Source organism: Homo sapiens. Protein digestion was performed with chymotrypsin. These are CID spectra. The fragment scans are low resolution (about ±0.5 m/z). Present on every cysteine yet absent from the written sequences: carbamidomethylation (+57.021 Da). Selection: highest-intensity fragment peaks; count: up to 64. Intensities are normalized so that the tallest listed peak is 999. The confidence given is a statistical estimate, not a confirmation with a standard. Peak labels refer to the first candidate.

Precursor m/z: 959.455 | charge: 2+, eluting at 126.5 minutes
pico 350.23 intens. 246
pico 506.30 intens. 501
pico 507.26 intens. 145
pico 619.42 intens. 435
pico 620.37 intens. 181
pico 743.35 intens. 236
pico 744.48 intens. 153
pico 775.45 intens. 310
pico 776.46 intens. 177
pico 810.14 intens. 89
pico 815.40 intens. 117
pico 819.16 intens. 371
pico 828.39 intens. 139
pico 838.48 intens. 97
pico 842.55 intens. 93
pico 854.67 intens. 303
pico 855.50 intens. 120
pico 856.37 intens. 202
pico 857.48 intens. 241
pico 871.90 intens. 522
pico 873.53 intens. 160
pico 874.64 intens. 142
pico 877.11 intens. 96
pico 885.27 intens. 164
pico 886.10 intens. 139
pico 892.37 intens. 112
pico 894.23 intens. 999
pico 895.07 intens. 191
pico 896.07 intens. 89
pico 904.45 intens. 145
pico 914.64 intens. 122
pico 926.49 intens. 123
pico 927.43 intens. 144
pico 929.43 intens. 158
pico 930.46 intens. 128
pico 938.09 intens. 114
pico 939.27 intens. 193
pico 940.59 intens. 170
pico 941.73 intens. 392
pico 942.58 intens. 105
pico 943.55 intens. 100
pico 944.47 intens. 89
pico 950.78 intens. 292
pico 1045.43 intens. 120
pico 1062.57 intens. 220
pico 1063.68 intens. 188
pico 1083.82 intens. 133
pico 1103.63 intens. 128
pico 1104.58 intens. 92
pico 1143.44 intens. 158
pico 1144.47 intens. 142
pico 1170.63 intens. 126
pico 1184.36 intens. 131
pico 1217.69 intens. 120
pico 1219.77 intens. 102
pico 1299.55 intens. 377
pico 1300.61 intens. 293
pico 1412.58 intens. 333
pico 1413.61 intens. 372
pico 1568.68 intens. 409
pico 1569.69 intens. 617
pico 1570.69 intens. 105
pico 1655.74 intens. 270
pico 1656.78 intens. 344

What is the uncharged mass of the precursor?
Take the m/z, subtract 1.00728, multiply what remains by 2, and you get 1916.895 Da.

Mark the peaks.
350.23 y3 | 506.30 y4 | 507.26 y4 M+1 | 619.42 y5 | 620.37 y5 M+1 | 743.35 b7 | 775.45 y7 | 776.46 y7 M+1 | 819.16 y15++ | 828.39 a8 | 838.48 b8-H2O | 854.67 y16++ | 856.37 b8 | 877.11 b17++ | 904.45 y8 | 929.43 a9 | 1062.57 y10 | 1063.68 y10 M+1 | 1143.44 b11 | 1144.47 b11 M+1 | 1299.55 b13 | 1300.61 b13 M+1 | 1412.58 b14 | 1568.68 b15 | 1655.74 b16 | 1656.78 b16 M+1

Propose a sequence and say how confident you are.
- (-17.03)-QVACGDELTGEGVIRSPF | 99%

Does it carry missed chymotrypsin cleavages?
1, C-terminal to L8.

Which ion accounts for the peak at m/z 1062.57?
The peak at m/z 1062.57 is assigned to y10, which represents the last 10 residues (TGEGVIRSPF), charge 1+.

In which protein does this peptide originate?
Cubilin (CUBN, O60494), residues 814 to 831.